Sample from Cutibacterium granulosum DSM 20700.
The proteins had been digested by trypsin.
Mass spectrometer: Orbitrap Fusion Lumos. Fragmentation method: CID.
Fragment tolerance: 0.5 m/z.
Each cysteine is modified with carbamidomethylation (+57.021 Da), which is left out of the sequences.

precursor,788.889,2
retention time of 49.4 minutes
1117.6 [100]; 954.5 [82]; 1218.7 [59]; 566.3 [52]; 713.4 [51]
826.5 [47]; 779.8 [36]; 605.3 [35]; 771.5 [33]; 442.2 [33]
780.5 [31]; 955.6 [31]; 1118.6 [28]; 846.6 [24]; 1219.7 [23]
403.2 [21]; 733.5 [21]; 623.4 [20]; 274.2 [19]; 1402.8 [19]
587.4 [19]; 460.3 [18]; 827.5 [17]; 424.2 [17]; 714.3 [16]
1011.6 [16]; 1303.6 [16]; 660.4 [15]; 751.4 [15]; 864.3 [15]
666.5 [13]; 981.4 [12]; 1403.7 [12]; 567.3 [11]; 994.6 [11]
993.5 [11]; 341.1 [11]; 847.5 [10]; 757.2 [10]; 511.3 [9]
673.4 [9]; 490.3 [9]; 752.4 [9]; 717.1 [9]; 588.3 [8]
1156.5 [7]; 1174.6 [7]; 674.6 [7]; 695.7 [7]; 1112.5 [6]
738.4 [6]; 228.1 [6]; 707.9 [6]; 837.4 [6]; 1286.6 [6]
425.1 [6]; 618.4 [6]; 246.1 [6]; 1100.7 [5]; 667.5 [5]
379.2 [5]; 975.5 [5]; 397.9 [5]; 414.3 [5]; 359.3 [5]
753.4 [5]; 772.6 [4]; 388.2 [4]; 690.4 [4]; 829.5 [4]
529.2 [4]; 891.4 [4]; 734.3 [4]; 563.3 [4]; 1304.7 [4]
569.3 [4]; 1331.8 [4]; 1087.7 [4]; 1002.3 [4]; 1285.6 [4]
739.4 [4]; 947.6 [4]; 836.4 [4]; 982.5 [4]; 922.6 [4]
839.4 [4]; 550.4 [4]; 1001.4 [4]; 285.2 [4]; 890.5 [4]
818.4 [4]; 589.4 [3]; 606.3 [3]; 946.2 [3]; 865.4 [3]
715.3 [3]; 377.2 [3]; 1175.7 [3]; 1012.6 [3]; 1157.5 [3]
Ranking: {"SGTLTYQLM(ox)YEVR": "confident, 99%"}
Modifications: oxidation on M9
Share of listed intensity explained: 71%
Bond coverage: 11 of 12
Protein: Succinate--CoA ligase [ADP-forming] subunit alpha (sucD, U1EX27)
Protein positions: 160-172
Precursor neutral mass: 1575.763 Da
Order not fixed by the main ion series: S1-G2
Peak annotations: 1117.6 [y8] | 954.5 [y7] | 1218.7 [y9] | 566.3 [y4] | 713.4 [y5] | 826.5 [y6] | 779.8 [p-H2O++] | 605.3 [b6-H2O] | 442.2 [b5-H2O] | 955.6 [y7 iso1] | 1118.6 [y8 iso1] | 846.6 [b8-H2O] | 1219.7 [y9 iso1] | 403.2 [y3] | 733.5 [b7-H2O] | 623.4 [b6] | 274.2 [y2] | 1402.8 [b12] | 460.3 [b5] | 827.5 [y6 iso1] | 714.3 [y5 iso1] | 1011.6 [b9] | 1303.6 [b11] | 751.4 [b7] | 666.5 [y10++] | 1403.7 [b12 iso1] | 567.3 [y4 iso1] | 994.6 [b9-NH3] | 993.5 [b9-H2O] | 341.1 [b4-H2O] | 752.4 [b7 iso1] | 717.1 [y11++] | 1156.5 [b10-H2O] | 1174.6 [b10] | 228.1 [b3-H2O] | 1286.6 [b11-NH3] | 246.1 [b3] | 359.3 [b4] | 1304.7 [b11 iso1] | 1331.8 [y10] | 1285.6 [b11-H2O] | 606.3 [b6-H2O iso1] | 1175.7 [b10 iso1] | 1012.6 [b9 iso1]